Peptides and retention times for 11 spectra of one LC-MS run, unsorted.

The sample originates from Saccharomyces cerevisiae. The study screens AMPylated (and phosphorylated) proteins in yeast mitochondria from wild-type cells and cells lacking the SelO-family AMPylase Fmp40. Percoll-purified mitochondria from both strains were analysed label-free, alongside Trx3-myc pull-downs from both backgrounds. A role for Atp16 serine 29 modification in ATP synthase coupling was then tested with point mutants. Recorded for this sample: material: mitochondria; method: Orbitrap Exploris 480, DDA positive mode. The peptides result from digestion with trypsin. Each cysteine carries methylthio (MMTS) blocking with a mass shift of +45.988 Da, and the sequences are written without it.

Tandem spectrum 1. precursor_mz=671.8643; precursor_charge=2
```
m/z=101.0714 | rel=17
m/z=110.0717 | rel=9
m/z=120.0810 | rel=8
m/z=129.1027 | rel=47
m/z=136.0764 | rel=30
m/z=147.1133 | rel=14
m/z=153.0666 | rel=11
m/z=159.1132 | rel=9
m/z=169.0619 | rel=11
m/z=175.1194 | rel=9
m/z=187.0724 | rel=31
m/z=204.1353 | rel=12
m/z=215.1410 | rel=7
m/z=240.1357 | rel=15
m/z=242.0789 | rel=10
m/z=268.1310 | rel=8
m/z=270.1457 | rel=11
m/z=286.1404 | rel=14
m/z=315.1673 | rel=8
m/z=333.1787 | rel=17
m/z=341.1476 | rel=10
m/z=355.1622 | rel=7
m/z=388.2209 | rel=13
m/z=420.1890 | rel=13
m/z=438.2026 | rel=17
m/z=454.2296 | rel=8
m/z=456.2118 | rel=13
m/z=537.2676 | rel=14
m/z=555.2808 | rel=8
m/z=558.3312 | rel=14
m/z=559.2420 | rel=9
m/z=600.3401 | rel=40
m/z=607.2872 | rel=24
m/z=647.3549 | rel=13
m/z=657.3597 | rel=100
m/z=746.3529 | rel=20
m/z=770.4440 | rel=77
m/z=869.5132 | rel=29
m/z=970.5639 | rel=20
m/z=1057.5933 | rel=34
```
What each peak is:
y1 +K: 147.1133
y2 +G: 204.1353
y3 +E: 333.1787
y6 +PGI: 600.3401
y7 +G: 657.3597
y8 +I: 770.4440
y9 +V: 869.5132
y10 +T: 970.5639
y11 +S: 1057.5933
b2 +EG: 187.0724
b3 +V: 286.1404
y1-H2O: 129.1027
y3-H2O: 315.1673
b2-H2O: 169.0619
b3-H2O: 268.1310
b4-H2O: 355.1622
b5-H2O: 456.2118
b6-H2O: 555.2808
int(PGIEG): 454.2296
Possible sequences:
#1 EGVSTVIGPGIEGK 0.99
RT: 38.5 min

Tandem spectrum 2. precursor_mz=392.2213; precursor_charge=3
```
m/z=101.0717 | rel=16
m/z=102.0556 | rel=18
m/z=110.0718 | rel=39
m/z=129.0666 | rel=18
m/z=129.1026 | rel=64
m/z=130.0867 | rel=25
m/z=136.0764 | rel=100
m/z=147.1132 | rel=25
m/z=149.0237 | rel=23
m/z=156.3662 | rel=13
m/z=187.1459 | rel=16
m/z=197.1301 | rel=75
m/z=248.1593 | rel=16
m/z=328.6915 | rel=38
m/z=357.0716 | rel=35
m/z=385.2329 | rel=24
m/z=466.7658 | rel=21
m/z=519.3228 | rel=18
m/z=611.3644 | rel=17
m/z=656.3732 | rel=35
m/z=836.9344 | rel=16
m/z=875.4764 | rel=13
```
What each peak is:
y1 +K: 147.1132
y2 +T: 248.1593
y5 +GTI: 519.3228
y6 +H: 656.3732
y6²⁺: 328.6915
y7²⁺ +L: 385.2329
y8²⁺ +Y: 466.7658
y1-H2O: 129.1026
y1-NH3: 130.0867
a1: 102.0556
immonium H: 110.0718
immonium Y: 136.0764
Possible sequences:
#1 EIYLHGTITK 0.99
RT: 24.4 min

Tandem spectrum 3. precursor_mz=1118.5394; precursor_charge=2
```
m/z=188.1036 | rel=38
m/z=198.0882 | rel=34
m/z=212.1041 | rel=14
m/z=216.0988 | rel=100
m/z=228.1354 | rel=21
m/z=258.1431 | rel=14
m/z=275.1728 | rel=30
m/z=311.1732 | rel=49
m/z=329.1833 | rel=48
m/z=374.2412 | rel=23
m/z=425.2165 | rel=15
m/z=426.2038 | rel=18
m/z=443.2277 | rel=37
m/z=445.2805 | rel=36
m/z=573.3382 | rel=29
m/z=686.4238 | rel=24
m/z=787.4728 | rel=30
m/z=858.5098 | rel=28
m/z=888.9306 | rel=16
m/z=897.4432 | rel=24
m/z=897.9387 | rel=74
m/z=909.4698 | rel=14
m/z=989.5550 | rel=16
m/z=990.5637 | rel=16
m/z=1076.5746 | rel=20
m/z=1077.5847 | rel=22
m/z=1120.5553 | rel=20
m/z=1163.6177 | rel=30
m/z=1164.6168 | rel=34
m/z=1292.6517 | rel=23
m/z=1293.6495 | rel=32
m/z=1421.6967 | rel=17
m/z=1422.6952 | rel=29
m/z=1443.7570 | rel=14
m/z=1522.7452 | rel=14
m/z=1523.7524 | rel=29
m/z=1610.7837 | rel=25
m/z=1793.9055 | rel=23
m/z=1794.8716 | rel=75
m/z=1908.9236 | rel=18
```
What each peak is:
y2 +QK: 275.1728
y3 +V: 374.2412
y4 +A: 445.2805
y5 +Q: 573.3382
y6 +L: 686.4238
y7 +T: 787.4728
y8 +A: 858.5098
y9 +M: 989.5550
y10 +S: 1076.5746
y11 +S: 1163.6177
y12 +E: 1292.6517
y13 +E: 1421.6967
y14 +T: 1522.7452
y17²⁺ +PSS: 897.4432
b2 +NT: 216.0988
b3 +I: 329.1833
b4 +N: 443.2277
y2-NH3: 258.1431
y17-NH3²⁺: 888.9306
b2-H2O: 198.0882
b3-H2O: 311.1732
b4-H2O: 425.2165
b4-NH3: 426.2038
a2: 188.1036
int(NP): 212.1041
int(IN): 228.1354
y9+i: 990.5637
y10+i: 1077.5847
y11+i: 1164.6168
y12+i: 1293.6495
Possible sequences:
#1 NTINPSSTEESSMATLQAVQK 0.99
RT: 45.2 min

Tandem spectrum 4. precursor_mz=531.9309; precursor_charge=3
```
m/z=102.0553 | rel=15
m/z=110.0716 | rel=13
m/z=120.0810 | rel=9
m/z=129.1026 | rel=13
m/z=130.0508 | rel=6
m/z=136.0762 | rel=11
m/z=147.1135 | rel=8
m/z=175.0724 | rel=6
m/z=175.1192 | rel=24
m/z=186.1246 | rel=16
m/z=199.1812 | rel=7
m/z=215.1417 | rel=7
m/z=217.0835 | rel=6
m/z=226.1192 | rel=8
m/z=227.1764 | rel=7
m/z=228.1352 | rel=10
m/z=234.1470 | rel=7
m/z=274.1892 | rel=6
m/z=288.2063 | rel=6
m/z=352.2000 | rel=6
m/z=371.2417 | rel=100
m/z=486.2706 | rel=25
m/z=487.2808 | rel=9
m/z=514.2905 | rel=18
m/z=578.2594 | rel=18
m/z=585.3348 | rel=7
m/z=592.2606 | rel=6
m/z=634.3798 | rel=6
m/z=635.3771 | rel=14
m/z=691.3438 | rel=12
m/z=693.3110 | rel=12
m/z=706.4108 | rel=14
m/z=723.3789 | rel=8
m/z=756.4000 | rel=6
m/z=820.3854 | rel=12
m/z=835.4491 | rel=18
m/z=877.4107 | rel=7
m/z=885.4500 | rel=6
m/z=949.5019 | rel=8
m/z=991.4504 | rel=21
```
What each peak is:
y1 +R: 175.1192
y2 +V: 274.1892
y3 +P: 371.2417
y3²⁺: 186.1246
y4 +D: 486.2706
y5 +V: 585.3348
y7 +GN: 756.4000
y8 +E: 885.4500
b5-H2O: 578.2594
b6-H2O: 691.3438
b7-H2O: 820.3854
b8-H2O: 877.4107
b9-H2O: 991.4504
a1: 102.0553
a2: 217.0835
int(IT): 215.1417
int(ITH): 352.2000
immonium H: 110.0716
Possible sequences:
#1 EDITHIEGNVDPVR 0.90
RT: 34.2 min

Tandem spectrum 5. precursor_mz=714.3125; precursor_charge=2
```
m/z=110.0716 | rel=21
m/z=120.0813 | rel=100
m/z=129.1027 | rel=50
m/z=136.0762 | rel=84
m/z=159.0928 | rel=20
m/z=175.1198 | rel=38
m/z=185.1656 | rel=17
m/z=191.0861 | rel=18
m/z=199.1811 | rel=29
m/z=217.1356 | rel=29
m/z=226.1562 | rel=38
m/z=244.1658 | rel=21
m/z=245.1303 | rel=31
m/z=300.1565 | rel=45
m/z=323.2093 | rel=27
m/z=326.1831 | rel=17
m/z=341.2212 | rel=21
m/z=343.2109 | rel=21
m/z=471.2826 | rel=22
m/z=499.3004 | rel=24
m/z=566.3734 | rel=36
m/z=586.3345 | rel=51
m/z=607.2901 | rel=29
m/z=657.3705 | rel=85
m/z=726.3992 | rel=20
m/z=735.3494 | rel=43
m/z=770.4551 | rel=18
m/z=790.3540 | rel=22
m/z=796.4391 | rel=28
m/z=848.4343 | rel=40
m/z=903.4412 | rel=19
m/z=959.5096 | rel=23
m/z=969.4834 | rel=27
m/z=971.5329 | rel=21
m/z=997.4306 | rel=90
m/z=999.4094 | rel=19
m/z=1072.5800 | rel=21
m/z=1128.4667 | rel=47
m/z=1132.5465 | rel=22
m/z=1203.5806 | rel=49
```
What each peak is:
y1 +R: 175.1198
y5: 607.2901
y6 +Q: 735.3494
y7 +L: 848.4343
y8 +C: 997.4306
y9 +M: 1128.4667
b3 +ADI: 300.1565
Possible sequences:
#1 ADIMCLQEMTAR 0.99
RT: 65.8 min

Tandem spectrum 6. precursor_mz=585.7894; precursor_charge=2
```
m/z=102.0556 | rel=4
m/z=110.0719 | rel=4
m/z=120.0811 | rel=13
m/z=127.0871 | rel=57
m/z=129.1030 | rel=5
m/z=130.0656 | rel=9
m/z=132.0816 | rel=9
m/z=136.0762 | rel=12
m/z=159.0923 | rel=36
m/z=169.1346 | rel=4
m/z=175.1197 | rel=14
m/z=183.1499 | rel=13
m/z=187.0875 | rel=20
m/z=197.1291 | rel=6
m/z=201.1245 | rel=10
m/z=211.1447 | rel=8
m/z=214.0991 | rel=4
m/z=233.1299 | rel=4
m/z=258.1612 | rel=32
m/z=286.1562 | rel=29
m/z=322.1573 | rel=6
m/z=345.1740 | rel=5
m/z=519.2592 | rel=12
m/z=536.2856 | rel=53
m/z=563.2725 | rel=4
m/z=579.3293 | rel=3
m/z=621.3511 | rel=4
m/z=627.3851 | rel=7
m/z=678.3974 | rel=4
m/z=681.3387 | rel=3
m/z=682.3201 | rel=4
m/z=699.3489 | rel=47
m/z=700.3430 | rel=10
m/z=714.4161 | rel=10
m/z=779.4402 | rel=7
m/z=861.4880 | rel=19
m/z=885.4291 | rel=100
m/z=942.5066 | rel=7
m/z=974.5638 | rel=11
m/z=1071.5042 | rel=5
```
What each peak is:
y1 +R: 175.1197
y4 +PYT: 536.2856
y5 +Y: 699.3489
y6 +W: 885.4291
y7 +W: 1071.5042
b2 +VW: 286.1562
y4-NH3: 519.2592
y5-H2O: 681.3387
y5-NH3: 682.3201
a2: 258.1612
immonium Y: 136.0762
immonium W: 159.0923
Possible sequences:
#1 VWWYPYTR 0.99
Probable co-eluting peptide: DIYTVSFGIR [z=2] - y5 579.3293, y6 678.3974, y7 779.4402, y8 942.5066
RT: 64.7 min

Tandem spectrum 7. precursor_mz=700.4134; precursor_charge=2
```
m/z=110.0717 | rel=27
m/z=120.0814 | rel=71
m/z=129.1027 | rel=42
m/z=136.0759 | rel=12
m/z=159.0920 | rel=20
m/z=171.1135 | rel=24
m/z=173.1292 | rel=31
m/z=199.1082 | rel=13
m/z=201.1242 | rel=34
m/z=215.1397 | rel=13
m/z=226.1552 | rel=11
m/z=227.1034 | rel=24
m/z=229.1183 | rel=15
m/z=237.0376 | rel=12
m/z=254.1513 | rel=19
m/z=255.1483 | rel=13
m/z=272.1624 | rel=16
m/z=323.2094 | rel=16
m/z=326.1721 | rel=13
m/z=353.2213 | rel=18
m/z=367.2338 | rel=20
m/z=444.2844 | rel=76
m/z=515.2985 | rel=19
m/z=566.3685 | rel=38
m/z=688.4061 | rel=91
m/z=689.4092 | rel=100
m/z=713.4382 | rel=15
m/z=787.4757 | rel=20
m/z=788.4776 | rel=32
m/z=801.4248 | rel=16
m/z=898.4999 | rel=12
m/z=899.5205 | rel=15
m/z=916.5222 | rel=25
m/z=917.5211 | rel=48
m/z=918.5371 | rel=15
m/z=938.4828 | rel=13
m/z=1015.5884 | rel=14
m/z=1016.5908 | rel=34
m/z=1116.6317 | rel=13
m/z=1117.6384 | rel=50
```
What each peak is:
y4: 444.2844
y6 +PF: 688.4061
y7 +V: 787.4757
y8 +E: 916.5222
y9 +V: 1015.5884
y10 +T: 1116.6317
b2 +LG: 171.1135
y1-H2O: 129.1027
y8-H2O: 898.4999
b4-H2O: 367.2338
int(GIT-H2O): 254.1513
int(GIT): 272.1624
int(EVP): 326.1721
immonium F: 120.0814
Possible sequences:
#1 LGITVEVPFPSLK 0.99
RT: 76.1 min

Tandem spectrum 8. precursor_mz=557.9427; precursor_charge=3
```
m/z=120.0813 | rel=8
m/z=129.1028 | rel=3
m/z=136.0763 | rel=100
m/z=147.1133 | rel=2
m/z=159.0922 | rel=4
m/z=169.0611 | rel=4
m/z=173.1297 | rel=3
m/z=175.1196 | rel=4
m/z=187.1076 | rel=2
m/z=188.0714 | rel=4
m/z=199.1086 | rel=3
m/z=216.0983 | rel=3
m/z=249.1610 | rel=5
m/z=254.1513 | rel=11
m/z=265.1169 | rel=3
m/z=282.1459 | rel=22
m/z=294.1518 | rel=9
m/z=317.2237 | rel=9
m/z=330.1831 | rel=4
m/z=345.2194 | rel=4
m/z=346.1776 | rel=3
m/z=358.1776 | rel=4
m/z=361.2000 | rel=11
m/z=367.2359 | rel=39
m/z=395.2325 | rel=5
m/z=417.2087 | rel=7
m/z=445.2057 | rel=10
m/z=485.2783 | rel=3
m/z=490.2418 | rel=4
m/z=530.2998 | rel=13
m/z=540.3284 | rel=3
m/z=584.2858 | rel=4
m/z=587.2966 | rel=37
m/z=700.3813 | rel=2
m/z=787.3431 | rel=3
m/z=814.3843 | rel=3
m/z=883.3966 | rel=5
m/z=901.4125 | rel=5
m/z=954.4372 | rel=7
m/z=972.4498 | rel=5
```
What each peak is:
y1 +R: 175.1196
y2 +W: 361.2000
y3 +E: 490.2418
y4 +P: 587.2966
y4²⁺: 294.1518
y5 +I: 700.3813
b5: 584.2858
b7 +TE: 814.3843
b8 +S: 901.4125
b9 +A: 972.4498
b8-H2O: 883.3966
b9-H2O: 954.4372
immonium F: 120.0813
immonium W: 159.0922
Possible sequences:
#1 FADHLTESAIPEWR 0.99
RT: 49.3 min

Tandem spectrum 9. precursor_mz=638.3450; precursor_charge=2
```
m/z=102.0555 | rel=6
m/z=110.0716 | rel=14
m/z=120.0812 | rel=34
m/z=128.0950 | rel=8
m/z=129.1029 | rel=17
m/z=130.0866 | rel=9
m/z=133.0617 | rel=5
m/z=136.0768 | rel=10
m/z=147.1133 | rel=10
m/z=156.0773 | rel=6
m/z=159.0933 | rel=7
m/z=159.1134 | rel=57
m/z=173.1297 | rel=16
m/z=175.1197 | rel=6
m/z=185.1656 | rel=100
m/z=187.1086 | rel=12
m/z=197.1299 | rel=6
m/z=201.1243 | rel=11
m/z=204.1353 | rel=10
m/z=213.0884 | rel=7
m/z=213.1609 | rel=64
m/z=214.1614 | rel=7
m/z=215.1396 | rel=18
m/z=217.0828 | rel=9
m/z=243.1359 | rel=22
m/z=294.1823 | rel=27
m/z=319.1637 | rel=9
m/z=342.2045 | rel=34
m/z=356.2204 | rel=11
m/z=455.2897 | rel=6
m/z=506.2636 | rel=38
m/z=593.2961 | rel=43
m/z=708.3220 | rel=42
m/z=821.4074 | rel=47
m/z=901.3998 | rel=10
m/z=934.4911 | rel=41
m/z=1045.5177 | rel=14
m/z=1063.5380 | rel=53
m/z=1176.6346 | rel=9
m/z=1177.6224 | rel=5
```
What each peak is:
y1 +K: 147.1133
y2 +F: 294.1823
y4 +PD: 506.2636
y5 +S: 593.2961
y6 +D: 708.3220
y7 +L: 821.4074
y8 +L: 934.4911
y9 +E: 1063.5380
b2 +VL: 213.1609
b3 +E: 342.2045
b4 +L: 455.2897
y1-H2O: 129.1029
y1-NH3: 130.0866
y9-H2O: 1045.5177
a2: 185.1656
int(PD): 213.0884
int(LE-CO): 215.1396
int(LE): 243.1359
int(LEL): 356.2204
immonium E: 102.0555
immonium F: 120.0812
Possible sequences:
#1 VLELLDSPDFK 0.99
RT: 62.5 min

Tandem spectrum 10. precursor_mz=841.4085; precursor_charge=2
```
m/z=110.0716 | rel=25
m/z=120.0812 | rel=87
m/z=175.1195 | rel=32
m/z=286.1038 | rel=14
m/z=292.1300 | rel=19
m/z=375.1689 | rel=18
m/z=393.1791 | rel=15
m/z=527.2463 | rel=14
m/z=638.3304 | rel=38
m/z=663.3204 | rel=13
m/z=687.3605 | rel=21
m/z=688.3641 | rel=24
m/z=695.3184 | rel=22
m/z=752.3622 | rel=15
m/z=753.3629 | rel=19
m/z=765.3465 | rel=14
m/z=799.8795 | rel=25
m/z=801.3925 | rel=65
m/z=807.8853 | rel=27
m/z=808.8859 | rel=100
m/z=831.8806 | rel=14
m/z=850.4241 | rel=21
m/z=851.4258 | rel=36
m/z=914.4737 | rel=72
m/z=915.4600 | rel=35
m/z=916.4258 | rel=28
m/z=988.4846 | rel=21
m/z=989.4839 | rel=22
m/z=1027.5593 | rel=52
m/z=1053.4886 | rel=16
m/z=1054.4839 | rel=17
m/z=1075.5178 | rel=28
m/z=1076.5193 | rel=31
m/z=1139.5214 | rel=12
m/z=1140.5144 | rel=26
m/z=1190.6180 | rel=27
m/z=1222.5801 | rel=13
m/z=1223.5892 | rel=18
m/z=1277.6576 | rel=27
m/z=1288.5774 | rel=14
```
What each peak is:
y1 +R: 175.1195
y5: 638.3304
y6 +Y: 801.3925
y7 +L: 914.4737
y8 +L: 1027.5593
y9 +Y: 1190.6180
y10 +S: 1277.6576
b3-H2O: 286.1038
Possible sequences:
#1 SSETSYLLYYVNSR 0.99
RT: 64.2 min

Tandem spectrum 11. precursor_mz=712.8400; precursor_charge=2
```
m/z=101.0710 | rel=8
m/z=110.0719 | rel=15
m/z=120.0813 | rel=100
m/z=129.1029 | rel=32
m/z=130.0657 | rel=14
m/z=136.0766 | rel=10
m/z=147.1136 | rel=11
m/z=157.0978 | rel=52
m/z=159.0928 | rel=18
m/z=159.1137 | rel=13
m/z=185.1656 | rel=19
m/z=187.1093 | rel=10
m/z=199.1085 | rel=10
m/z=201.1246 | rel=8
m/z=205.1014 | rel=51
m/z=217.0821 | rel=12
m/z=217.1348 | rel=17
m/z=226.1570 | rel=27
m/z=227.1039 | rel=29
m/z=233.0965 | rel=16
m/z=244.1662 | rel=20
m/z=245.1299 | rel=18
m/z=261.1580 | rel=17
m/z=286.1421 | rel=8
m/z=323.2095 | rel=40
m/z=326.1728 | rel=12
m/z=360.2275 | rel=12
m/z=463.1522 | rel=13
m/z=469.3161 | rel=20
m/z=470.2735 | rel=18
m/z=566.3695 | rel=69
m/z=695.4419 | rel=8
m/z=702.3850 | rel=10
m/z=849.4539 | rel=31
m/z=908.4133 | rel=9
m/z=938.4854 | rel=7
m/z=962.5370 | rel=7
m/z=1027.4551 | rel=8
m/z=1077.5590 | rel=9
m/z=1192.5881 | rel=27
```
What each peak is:
y1 +K: 147.1136
y2 +N: 261.1580
y3 +V: 360.2275
y6 +NDI: 702.3850
y7 +F: 849.4539
y8 +I: 962.5370
y9 +D: 1077.5590
y10 +D: 1192.5881
b2 +TM: 233.0965
b4 +DD: 463.1522
y1-H2O: 129.1029
a2: 205.1014
immonium F: 120.0813
Possible sequences:
#1 TMDDIFNDIVNK 0.99
RT: 71.5 min